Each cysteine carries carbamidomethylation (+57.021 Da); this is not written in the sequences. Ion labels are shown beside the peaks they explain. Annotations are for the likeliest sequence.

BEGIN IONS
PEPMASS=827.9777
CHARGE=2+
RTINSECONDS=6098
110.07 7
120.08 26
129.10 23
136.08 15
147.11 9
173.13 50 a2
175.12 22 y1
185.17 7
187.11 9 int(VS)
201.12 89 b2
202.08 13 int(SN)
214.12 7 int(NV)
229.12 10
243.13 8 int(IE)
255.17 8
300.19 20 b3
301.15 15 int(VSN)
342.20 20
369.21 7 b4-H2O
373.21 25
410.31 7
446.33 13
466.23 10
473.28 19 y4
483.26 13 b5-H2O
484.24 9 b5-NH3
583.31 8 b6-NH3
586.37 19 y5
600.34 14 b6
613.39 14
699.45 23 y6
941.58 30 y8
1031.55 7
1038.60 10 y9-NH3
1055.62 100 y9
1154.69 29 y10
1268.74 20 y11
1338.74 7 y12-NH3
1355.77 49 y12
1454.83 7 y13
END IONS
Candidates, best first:
#1 SLVSNVNIELLNALR (prob. 99%)
Share of listed intensity explained: 75%; Backbone bonds with an ion: 10 of 14; Species: Homo sapiens; Measured neutral mass: 1653.941 Da

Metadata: Source organism: Homo sapiens. The sample: material: bladder tissue; method: LC-MS/MS, Q Exactive HF. Fragmentation = HCD.